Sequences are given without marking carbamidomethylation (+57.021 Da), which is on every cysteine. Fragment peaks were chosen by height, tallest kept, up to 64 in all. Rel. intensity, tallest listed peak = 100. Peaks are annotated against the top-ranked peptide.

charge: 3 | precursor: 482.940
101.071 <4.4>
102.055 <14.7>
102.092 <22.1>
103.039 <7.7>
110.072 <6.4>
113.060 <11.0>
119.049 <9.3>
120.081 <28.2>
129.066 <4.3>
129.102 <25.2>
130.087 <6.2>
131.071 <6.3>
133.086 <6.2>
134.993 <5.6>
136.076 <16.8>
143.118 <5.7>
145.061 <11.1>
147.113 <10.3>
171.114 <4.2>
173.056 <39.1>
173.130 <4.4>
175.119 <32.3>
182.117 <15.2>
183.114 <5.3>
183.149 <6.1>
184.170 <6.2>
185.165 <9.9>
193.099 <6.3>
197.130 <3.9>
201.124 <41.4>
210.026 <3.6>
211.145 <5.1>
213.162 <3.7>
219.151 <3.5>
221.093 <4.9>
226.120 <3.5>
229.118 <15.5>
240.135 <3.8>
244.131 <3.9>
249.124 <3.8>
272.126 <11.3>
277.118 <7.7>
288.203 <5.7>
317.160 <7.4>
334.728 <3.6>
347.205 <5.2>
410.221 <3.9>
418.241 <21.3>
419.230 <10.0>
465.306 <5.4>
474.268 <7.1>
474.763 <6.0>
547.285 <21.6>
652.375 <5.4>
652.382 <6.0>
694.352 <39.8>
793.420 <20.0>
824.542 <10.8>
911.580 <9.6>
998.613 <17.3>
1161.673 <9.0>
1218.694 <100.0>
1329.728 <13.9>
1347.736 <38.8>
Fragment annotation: 175.119 is y1 +R, 824.542 is y7, 911.580 is y8 +S, 998.613 is y9 +S, 1161.673 is y10 +Y, 1218.694 is y11 +G, 1347.736 is y12 +E, 229.118 is b2 +VE, 1329.728 is y12-H2O, 201.124 is a2, 272.126 is int(SSP), 102.055 is immonium E, 136.076 is immonium Y
Hits:
- VEGYSSPIVALRR (confidence 0.99)
Molecular formula: C64H107N19O19
Calculated monoisotopic mass: 1445.7991 Da
Bonds covered: 7 of 12
Source protein: Homoisocitrate dehydrogenase, mitochondrial (LYS12, P40495)
Protein positions: 103-115
Species: Saccharomyces cerevisiae
Order not shown by the fragments: P7-R12

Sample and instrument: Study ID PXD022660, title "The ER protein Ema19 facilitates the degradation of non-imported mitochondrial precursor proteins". Species in the dataset: Chlamydomonas reinhardtii and Saccharomyces cerevisiae. Sample details: material: cell lysate; medium: full medium with 2% glucose; extract: GFP-Trap co-immunoprecipitation, on-bead tryptic digest. Enzyme: trypsin. Run on Q Exactive HF. The peak lists were processed by MaxQuant, which moves fragments of known charge to their 1+ m/z.